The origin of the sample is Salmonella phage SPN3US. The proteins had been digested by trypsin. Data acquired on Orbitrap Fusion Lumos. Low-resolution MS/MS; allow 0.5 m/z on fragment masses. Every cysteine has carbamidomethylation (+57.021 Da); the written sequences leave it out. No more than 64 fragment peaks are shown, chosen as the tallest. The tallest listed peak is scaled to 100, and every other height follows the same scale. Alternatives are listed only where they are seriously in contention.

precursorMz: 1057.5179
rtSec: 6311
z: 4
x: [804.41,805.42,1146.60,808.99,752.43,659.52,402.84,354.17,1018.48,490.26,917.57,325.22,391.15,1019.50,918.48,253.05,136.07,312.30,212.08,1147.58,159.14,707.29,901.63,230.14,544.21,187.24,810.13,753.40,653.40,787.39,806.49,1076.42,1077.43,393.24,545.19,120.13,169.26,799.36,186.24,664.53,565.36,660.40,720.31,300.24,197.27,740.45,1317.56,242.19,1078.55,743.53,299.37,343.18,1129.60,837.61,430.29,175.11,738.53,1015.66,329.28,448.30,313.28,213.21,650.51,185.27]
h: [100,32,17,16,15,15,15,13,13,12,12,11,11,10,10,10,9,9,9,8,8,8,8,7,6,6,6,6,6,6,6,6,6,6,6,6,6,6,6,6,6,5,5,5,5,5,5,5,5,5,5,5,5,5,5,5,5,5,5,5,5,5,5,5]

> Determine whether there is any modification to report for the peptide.
Yes. Modification list: oxidation on M19.

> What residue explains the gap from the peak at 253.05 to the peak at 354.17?
The residue matching the gap of 101.12 is threonine (T), residue mass 101.05.

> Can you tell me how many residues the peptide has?
Its length is 36 residues.

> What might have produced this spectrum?
DHTPLRPLEEEWIGQLDNM[Oxidation]SVYDNVIQTLPYNTGPR
How sure: 0.99

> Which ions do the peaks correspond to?
175.11 y1, 329.28 y3, 430.29 y4, 544.21 y5, 707.29 y6, 804.41 y7, 402.84 y7²⁺, 917.57 y8, 1018.48 y9, 1146.60 y10, 253.05 b2, 354.17 b3, 720.31 b6, 1317.56 b11, 659.52 b11²⁺, 752.43 b12²⁺, 808.99 b13²⁺, 901.63 b15²⁺, 1015.66 b17²⁺, 787.39 y7-NH3, 1129.60 y10-NH3, 799.36 b7-H2O, 136.07 immonium Y, 159.14 immonium W, 805.42 y7+i, 1019.50 y9+i, 1147.58 y10+i

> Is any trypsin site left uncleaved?
No.

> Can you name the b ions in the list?
b2, b3, b6, b11, b12, b13, b15 and b17.

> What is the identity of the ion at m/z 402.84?
Assignment for m/z 402.84: y7²⁺, i.e. the last 7 residues (PYNTGPR), charge 2+.